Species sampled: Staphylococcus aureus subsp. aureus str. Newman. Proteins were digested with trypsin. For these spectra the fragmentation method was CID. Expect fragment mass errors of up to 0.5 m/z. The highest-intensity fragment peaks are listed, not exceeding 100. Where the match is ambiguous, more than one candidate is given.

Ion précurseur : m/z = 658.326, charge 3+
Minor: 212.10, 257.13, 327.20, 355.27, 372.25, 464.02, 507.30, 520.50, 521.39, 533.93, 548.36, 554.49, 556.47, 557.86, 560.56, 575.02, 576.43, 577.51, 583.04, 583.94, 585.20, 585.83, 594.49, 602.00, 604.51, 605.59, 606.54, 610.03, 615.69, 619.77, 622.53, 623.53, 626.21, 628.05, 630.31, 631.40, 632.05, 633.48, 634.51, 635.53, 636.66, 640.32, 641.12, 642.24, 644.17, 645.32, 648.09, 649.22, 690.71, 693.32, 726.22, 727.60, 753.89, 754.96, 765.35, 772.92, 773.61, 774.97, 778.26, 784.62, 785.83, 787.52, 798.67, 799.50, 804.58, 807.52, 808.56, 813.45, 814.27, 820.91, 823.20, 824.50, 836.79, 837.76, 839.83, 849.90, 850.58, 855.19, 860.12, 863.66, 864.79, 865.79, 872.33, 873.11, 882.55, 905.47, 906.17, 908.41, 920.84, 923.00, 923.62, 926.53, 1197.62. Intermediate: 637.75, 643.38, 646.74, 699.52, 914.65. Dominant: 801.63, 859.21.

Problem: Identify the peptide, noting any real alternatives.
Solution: (cam)-AQDGFLDQDKYDIIFK - 0.85

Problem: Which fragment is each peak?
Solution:
ion	m/z
b2	257.13
y4	520.50
y9^2+	585.20
y11^2+	699.52
y12^2+	772.92
y13^2+	801.63
y14^2+	859.21
y15^2+	923.00

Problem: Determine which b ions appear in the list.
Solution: b2.

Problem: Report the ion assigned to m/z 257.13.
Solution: m/z 257.13 represents b2, namely the first 2 residues (AQ), charge 1+.

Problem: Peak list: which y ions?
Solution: y4, y9, y11, y12, y13, y14 and y15.